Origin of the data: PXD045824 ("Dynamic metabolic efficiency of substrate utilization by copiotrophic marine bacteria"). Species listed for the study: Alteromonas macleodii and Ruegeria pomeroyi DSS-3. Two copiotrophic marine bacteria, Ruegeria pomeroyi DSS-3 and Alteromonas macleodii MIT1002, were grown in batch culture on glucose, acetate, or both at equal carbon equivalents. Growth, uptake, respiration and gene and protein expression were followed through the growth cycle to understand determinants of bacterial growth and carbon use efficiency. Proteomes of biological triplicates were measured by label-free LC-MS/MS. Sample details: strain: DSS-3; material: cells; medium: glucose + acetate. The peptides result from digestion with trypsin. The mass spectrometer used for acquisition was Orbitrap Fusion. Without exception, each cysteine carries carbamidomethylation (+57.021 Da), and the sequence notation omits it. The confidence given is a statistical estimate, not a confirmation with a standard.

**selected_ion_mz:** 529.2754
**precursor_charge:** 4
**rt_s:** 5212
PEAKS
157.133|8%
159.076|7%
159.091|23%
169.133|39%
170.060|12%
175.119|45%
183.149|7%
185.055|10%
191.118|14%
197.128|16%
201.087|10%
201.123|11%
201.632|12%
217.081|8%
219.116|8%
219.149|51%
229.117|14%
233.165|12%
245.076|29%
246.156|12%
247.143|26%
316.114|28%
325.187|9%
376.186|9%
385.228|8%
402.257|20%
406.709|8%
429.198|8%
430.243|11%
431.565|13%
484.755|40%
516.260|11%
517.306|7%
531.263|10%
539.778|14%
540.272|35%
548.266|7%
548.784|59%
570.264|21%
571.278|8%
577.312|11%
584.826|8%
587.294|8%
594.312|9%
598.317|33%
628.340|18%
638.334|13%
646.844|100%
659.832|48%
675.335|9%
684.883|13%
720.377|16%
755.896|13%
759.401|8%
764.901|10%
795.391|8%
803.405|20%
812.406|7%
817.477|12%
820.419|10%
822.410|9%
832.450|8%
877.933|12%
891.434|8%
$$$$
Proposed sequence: VFLDEAFPVQGVSHADARR
Match confidence: near certain
Modified residues: none | Calculated monoisotopic mass: 2113.0705 Da | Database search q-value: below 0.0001 | Protein match: Malate synthase G (glcB, Q5LPK9) | Protein positions: 171-189 | Measured neutral mass: 2113.072 Da
Interpreted peaks: int. PV-CO = 169.13 | y_1+ = 175.12 | int. PV = 197.13 | int. EA = 201.09 | int. LD-CO = 201.12 | y_3++ = 201.63 | int. DE-CO = 217.08 | a_2+ = 219.15 | int. LD = 229.12 | int. DE = 245.08 | b_2+ = 247.14 | int. DEA = 316.11 | int. PVQ = 325.19 | int. FLD = 376.19 | y_3-NH3+ = 385.23 | y_3+ = 402.26 | y_7++ = 406.71 | int. LDEA = 429.20 | y_12+++ = 431.57 | y_9++ = 484.76 | y_10-H2O++ = 539.78 | y_10-NH3++ = 540.27 | y_10++ = 548.78 | y_11++ = 598.32 | y_12-NH3++ = 638.33 | y_12++ = 646.84 | b_6+ = 675.34 | y_13++ = 720.38 | y_14++ = 755.90 | y_7-NH3+ = 795.39 | y_7+ = 812.41 | y_15++ = 820.42 | b_7+ = 822.41 | y_16++ = 877.93
Apparently also in the isolation window: WGTKNPIMLRDPEFGPTR (4+, m/z 529.53): y_4+ = 430.24 | y_5+ = 577.31 | b_5+ = 587.29 | y_7+ = 803.41